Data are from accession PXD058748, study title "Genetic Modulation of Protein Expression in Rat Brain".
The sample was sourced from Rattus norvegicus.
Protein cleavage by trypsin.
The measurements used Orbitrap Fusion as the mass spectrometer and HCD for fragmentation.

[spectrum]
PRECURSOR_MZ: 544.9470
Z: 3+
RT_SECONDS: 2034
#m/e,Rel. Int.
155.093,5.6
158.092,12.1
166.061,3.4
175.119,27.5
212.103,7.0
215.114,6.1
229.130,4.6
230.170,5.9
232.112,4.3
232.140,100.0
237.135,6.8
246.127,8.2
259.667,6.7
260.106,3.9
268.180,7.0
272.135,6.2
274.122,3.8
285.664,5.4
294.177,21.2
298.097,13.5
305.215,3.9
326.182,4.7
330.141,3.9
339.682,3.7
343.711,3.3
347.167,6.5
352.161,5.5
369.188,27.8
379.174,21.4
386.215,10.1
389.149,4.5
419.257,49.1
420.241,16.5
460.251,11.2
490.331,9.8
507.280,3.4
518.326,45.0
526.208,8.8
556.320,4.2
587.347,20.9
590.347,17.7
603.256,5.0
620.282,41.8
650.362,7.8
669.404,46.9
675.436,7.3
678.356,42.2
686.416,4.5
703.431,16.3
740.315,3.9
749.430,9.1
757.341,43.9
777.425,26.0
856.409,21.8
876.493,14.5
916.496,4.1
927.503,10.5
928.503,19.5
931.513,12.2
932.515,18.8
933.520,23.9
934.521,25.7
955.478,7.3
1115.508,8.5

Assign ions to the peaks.
y1 +R at 175.12 | y2 +G at 232.14 | y3 +D at 347.17 | y4 +L at 460.25 | y5 +C[+57.0215] at 620.28 | y6 +H at 757.34 | y6(2+) at 379.17 | y7 +V at 856.41 | y8 +V at 955.48 | y9 +C[+57.0215] at 1115.51 | b1 +[+304.2071]-N at 419.26 | b2 +V at 518.33 | b3 +C[+57.0215] at 678.36 | b4 +V at 777.43 | b5 +V at 876.49 | b6(2+) +H at 507.28 | y1-NH3 at 158.09 | y2-NH3 at 215.11 | y3-NH3 at 330.14 | y5-NH3 at 603.26 | y6-NH3 at 740.32 | a2 at 490.33 | a3 at 650.36 | a4 at 749.43 | internal VC[+57.0215]-CO at 232.11 | internal VH at 237.14 | internal C[+57.0215]L-CO at 246.13 | internal VC[+57.0215] at 260.11 | internal C[+57.0215]L at 274.12 | internal HC[+57.0215] at 298.10 | internal C[+57.0215]LD at 389.15 | internal HC[+57.0215]LD at 526.21 | tag ion at 305.22

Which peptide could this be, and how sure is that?
[+304.2071]-NVC[+57.0215]VVHC[+57.0215]LDGR [secure, 99%]

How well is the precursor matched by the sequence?
From the calculated m/z, 544.9472, an error of -0.3 ppm follows.

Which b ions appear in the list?
b1, b2, b3, b4, b5 and b6.